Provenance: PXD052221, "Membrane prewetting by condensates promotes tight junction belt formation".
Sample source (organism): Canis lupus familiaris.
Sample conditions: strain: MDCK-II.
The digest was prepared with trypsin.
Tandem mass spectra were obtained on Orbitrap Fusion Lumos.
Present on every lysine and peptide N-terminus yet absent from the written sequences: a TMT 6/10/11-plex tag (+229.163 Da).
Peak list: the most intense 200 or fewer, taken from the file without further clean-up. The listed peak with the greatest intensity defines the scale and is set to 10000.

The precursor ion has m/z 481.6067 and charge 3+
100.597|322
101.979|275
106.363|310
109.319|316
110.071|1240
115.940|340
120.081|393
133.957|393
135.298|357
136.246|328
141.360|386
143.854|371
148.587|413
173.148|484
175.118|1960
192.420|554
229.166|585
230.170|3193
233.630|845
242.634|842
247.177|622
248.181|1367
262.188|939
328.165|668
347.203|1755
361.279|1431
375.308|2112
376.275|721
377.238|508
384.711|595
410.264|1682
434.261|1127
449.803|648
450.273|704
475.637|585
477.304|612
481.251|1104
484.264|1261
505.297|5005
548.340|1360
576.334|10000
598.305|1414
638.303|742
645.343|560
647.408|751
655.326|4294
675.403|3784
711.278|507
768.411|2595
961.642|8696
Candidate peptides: {"FGAAVLGNHTAR": 0.99}
Modifications: only the fixed ones; Molecular formula: C61[13C]4H104N19[15N]O17; Theoretical neutral mass: 1441.7993 Da; Bonds covered: 10 of 11; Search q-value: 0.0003; Protein match: peptidylprolyl isomerase (FKBP15, A0A8C0RSN8); Position in protein: 96-107; Taxon: Canis lupus; Precursor neutral mass: 1441.798 Da
Peak annotations:
b4 576.334
b3 505.297
y6 655.326
b5 675.403
intact tag 230.170
y7 768.411
y1 175.118
y3 347.203
y5 598.305
a4 548.340
y4 484.264
immonium H 110.071
b2 434.261
y4-H2O++ 233.630
y4++ 242.634
a5 647.408
y6-NH3 638.303
y6++ 328.165
a3 477.304
y7++ 384.711
b1 377.238
immonium F 120.081